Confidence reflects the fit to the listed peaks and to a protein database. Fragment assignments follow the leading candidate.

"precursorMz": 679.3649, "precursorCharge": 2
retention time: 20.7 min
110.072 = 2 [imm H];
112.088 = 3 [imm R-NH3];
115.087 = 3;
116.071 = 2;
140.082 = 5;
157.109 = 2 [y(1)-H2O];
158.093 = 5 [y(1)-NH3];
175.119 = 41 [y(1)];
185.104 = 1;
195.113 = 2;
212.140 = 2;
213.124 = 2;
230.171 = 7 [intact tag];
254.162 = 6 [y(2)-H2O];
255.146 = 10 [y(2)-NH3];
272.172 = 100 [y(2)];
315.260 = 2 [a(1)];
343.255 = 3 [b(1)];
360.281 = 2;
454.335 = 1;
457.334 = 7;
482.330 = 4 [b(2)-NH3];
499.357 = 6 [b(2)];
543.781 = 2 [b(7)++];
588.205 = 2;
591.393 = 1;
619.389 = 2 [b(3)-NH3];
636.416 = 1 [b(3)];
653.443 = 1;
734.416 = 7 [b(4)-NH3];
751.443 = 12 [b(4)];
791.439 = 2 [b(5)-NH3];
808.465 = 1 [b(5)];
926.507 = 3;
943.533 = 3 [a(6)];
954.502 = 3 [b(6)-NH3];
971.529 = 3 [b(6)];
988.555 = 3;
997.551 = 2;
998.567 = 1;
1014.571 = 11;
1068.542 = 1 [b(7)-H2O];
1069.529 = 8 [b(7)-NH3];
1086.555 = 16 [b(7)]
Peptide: [+229.1629]-LRHN[+0.9840]GYDPR
Confidence: very strong, 99%
PTMs: a TMT 6/10/11-plex tag on the N-terminus and deamidation on N4 | Precursor mass error: +3.8 ppm | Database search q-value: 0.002 | Protein match: Creatine kinase S-type, mitochondrial (Ckmt2, Q6P8J7) | Residues: 129-137 | Taxon: Mus musculus

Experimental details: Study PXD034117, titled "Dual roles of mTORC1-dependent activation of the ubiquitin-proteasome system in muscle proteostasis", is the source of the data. Sampled organism(s): Mus musculus. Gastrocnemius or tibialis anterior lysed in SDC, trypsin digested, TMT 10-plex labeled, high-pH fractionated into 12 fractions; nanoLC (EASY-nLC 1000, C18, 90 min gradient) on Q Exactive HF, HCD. The sample: material: skeletal muscle. Proteins were proteolysed with trypsin. Which instrument? Q Exactive HF.